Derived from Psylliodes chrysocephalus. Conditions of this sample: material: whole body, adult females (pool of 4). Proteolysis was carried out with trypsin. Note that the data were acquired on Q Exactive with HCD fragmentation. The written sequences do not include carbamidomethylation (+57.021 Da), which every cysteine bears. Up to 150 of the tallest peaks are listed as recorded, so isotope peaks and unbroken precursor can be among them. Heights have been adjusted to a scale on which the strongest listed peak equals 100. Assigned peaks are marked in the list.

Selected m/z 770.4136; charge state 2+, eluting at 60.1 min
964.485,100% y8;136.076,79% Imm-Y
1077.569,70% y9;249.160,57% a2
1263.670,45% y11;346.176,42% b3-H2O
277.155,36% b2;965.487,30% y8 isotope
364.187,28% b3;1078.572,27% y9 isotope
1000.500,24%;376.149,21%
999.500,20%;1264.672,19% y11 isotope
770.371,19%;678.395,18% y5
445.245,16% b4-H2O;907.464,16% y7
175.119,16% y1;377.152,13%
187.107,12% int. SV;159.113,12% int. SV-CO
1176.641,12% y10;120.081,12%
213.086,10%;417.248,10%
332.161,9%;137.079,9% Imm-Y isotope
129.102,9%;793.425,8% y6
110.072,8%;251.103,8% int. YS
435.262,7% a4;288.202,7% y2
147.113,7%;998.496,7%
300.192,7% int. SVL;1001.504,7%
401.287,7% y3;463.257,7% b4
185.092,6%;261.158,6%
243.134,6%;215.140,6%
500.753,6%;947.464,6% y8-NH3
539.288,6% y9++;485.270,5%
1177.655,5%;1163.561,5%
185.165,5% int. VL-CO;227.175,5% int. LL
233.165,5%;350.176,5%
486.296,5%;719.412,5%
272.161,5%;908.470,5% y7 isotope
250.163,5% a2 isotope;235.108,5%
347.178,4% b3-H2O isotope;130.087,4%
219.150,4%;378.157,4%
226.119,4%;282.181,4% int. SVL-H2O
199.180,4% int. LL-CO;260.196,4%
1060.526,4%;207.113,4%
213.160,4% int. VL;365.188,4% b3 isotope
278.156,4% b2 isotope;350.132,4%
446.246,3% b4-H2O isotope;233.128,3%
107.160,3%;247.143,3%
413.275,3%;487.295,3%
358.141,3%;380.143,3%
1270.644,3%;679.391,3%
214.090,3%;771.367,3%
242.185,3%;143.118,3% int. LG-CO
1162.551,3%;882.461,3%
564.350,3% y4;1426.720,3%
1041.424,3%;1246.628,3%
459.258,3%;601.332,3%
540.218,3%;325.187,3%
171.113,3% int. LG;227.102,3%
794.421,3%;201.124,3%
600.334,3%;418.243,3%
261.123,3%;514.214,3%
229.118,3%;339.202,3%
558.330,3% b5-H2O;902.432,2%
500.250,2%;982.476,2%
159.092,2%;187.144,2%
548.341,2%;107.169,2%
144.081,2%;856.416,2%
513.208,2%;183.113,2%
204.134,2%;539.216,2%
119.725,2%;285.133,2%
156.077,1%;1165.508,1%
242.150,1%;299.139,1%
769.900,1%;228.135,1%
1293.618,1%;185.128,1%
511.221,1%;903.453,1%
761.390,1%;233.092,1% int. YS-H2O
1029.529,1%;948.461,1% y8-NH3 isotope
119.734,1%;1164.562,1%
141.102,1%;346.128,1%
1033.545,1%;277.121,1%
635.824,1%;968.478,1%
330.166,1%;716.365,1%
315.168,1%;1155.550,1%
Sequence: LYSVLGNDNYLLR - 99%
Formula: C70H110N18O21; Backbone bonds with an ion: 11 of 12; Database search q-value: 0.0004; Protein: Transmembrane protein 177 (PSYICH_LOCUS15005, A0A9P0D7U0); Observed mass: 1538.813 Da; Order not shown by the fragments: L1-Y2
Likely also present: DPYYPWDNPELK/2 at m/z 768.85, with y1 at 147.113 | b2 at 213.086 | y2 at 260.196 | b3 at 376.149 | y4 at 486.296 | b4 at 539.216 | y5 at 600.334 | y8 at 998.496